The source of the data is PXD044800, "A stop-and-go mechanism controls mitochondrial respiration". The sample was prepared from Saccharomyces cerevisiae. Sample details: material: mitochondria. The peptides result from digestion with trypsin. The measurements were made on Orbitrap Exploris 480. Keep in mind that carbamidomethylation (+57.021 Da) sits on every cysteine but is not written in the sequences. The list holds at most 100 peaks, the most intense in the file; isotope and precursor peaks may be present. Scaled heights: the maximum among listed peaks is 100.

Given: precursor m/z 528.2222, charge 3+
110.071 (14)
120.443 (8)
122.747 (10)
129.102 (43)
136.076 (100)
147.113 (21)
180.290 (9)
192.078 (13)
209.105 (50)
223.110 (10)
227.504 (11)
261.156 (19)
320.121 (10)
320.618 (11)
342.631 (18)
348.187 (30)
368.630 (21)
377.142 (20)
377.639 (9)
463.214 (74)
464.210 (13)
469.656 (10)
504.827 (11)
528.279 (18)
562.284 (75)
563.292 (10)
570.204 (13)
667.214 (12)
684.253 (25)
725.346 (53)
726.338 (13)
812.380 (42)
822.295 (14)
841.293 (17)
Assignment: AHSCNNSSYVDSNK
Est. probability: 99%
Molecular formula: C62H95N21O26S | Precursor error: -1.9 ppm | Intensity explained: 76% | Bond coverage: 10 of 13 | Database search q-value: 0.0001 | Source protein: Non-classical export protein 2 (NCE102, Q12207) | Location: 95-108 | Protein's organism: Saccharomyces cerevisiae | Neutral mass: 1581.645 Da | Order not fixed by the main ion series: A1-H2, S3-N5
Peak annotations: 110.071 = H immonium | 129.102 = y1-H2O+ | 136.076 = Y immonium | 147.113 = y1+ | 209.105 = b2+ | 223.110 = y4-H2O++ | 261.156 = y2+ | 342.631 = b6++ | 348.187 = y3+ | 377.142 = b7-H2O++ | 463.214 = y4+ | 562.284 = y5+ | 563.292 = y5+ isotope | 570.204 = b5+ | 684.253 = b6+ | 725.346 = y6+ | 812.380 = y7+ | 841.293 = b8-NH3+